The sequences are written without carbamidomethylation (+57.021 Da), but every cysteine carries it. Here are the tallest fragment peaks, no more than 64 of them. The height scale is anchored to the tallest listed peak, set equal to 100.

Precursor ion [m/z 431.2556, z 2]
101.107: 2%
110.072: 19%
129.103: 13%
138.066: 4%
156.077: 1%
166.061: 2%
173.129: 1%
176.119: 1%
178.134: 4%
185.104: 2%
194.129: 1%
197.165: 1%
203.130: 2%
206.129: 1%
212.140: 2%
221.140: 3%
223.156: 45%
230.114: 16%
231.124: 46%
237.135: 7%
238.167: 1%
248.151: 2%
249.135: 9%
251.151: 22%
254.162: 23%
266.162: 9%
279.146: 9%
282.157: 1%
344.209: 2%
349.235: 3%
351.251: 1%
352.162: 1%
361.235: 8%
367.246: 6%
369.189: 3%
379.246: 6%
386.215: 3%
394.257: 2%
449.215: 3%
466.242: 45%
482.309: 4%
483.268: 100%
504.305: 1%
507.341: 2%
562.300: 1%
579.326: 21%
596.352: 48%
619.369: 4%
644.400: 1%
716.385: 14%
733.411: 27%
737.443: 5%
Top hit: KHIPRPN (prob. 99%)
Modified residues: none
Elemental formula: C38H64N14O9
Calculated monoisotopic mass: 860.4981 Da
Share of listed intensity explained: 77%
Observed mass: 860.497 Da
Identified fragments:
ion	m/z
a1	101.107
imm(H)	110.072
int HI-CO	223.156
y2	230.114
a2	238.167
b2-H2O	248.151
b2-NH3	249.135
int HI	251.151
int PR	254.162
b2	266.162
a3	351.251
b3-H2O	361.235
int IPR	367.246
y3-NH3	369.189
b3	379.246
y3	386.215
y4-NH3	466.242
y4	483.268
int HIPR	504.305
y5-NH3	579.326
y5	596.352
y6-NH3	716.385
y6	733.411

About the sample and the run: This one is from Caenorhabditis elegans. Digestion of the proteins employed chymotrypsin.